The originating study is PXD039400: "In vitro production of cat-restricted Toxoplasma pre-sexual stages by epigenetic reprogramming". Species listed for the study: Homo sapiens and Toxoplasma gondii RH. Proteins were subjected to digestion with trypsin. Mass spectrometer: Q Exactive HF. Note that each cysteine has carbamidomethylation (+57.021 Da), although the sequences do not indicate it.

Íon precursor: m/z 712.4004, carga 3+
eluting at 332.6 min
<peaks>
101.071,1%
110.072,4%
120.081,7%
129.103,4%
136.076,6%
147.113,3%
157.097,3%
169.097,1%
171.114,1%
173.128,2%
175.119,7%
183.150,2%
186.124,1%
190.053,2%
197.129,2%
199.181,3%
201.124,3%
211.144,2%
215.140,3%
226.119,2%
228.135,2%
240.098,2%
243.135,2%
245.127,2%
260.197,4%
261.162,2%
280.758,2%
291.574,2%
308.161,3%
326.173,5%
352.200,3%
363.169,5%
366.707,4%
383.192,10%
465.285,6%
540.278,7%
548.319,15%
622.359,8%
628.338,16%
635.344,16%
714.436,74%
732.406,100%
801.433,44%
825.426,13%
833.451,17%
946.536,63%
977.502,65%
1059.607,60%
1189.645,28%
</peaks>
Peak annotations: {"y1 +R": 175.119, "y4 +PLY": 548.319, "y5 +S": 635.344, "y6 +P": 732.406, "y6²⁺": 366.707, "y9 +GTS": 977.502, "y11 +LV": 1189.645, "b3 +(-17.03)-QTL": 326.173, "b4 +G": 383.192, "b8": 833.451, "b9 +L": 946.536, "b10 +L": 1059.607, "y7-H2O": 801.433, "b3-H2O": 308.161, "internal GV-CO": 129.103, "internal GV": 157.097, "internal LG": 171.114, "internal PL-CO": 183.150, "internal TL-H2O": 197.129, "internal PL": 211.144, "internal TL": 215.140, "internal LTH": 352.200, "internal LTHL": 465.285, "Q immonium": 101.071, "H immonium": 110.072, "Y immonium": 136.076}
Peptide: (-17.03)-QTLGVLTHLLVGTSPSPLYR
Certainty: 99%
Modifications: cyclisation to pyroglutamate on the N-terminus
Elemental formula: C98H159N25O28
Matched intensity: 74%
Bonds covered: 10 of 19